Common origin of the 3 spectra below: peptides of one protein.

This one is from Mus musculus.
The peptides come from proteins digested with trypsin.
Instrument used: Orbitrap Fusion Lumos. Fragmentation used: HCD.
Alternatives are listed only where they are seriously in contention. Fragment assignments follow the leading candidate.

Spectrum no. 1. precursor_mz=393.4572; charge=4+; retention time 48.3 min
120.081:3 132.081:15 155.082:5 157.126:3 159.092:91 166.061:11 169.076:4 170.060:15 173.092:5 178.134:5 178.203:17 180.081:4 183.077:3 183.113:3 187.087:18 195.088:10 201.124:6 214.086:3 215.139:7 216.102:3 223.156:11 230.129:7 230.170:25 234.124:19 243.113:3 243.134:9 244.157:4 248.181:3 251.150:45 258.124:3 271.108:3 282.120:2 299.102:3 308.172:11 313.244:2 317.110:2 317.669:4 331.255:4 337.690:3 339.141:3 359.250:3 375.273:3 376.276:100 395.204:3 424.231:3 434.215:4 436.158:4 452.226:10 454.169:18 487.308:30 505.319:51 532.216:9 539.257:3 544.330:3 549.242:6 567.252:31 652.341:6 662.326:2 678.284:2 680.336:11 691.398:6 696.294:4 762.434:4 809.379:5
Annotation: 376.276 = y1, 159.092 = imm W, 505.319 = y2, 251.150 = b2, 567.252 = b6, 487.308 = y2-18, 230.170 = whole tag, 223.156 = a2, 308.172 = b3, 680.336 = b7, 195.088 = int(HG), 452.226 = b5, 243.134 = int(LE), 215.139 = int(LE-28), 230.129 = int(AW-28), 549.242 = b6-18, 652.341 = a7, 691.398 = y3, 809.379 = b8, 434.215 = b5-18, 762.434 = y4, 244.157 = y2-18(2+), 395.204 = b4, 359.250 = y1-17, 339.141 = int(HGSG), 337.690 = y3-17(2+), 258.124 = int(AW), 539.257 = a6, 424.231 = a5, 662.326 = b7-18, 282.120 = int(HGS), 317.110 = int(GSGD)
Best candidate: LHGSGDLEAWEK(+229.16), 0.99

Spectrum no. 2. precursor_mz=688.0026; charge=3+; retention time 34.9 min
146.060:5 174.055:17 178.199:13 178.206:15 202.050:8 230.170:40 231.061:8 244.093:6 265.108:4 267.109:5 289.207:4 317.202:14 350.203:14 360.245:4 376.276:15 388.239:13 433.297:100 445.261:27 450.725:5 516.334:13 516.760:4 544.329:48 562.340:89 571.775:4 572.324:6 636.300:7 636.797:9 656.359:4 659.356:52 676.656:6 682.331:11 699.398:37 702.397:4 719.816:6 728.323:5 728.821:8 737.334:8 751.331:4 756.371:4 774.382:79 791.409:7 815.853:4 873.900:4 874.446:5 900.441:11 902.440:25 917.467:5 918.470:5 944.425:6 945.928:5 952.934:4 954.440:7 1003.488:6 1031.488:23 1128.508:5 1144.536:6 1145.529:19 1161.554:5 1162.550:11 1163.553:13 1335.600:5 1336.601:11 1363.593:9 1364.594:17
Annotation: 433.297 = y2, 562.340 = y3, 774.382 = b6, 659.356 = b5, 544.329 = b4, 230.170 = whole tag, 699.398 = y4, 445.261 = b3, 902.440 = b7, 1031.488 = b8, 1145.529 = b9, 376.276 = y1, 350.203 = y4(2+), 317.202 = b1, 516.334 = a4, 388.239 = b2, 900.441 = y5-17, 682.331 = p-17(3+), 636.797 = y8-17(2+) 13C, 1363.593 = b10, 231.061 = int(DD), 636.300 = y8-17(2+), 1003.488 = a8, 244.093 = int(DQ), 918.470 = y5 13C, 874.446 = a7, 1128.508 = b9-17, 917.467 = y5, 267.109 = int(HE), 1335.600 = a10, 450.725 = y5-17(2+), 360.245 = a2, 289.207 = a1, 756.371 = b6-18, 571.775 = y7-18(2+)
Best candidate: (+229.16)-SAGVDDQENW(+31.99)HEGK(+229.16), 0.90

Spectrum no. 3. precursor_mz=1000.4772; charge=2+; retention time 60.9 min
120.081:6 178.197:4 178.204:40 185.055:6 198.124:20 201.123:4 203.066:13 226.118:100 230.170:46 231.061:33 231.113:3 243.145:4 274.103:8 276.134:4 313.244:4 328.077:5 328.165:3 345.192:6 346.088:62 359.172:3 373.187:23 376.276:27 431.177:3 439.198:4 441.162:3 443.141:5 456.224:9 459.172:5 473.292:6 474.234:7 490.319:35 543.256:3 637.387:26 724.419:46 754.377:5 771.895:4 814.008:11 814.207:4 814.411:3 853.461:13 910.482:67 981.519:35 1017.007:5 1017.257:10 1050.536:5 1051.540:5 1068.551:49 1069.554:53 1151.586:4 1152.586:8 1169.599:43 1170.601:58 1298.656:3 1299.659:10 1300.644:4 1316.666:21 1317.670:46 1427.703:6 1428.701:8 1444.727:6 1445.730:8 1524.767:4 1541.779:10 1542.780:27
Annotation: 226.118 = int(PQ), 910.482 = y6, 346.088 = b3, 1170.601 = y9 13C, 1069.554 = y8 13C, 1068.551 = y8, 230.170 = whole tag, 724.419 = y4, 1169.599 = y9, 981.519 = y7, 490.319 = y2, 231.061 = b2, 376.276 = y1, 637.387 = y3, 373.187 = int(PQF), 1316.666 = y10, 198.124 = int(PQ-28), 853.461 = y5, 203.066 = a2, 1541.779 = y12, 1445.730 = y11 13C, 1428.701 = y11-17 13C, 274.103 = int(GES), 474.234 = int(PQFT), 120.081 = imm F, 1427.703 = y11-17, 473.292 = y2-17, 1444.727 = y11, 459.172 = b4, 1051.540 = y8-18 13C, 328.077 = b3-18, 1050.536 = y8-18, 1151.586 = y9-18, 276.134 = int(QF), 431.177 = a4, 441.162 = b4-18, 1298.656 = y10-18
Best candidate: DDDLPQFTSAGESFNK(+229.16), 0.99

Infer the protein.
Cytosol aminopeptidase (Lap3, Q9CPY7).

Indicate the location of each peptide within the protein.
DDDLPQFTSAGESFNK (46-61), SAGVDDQENWHEGK (105-118), LHGSGDLEAWEK (177-188).

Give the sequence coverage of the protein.
8% of the protein: 42 of 519 residues.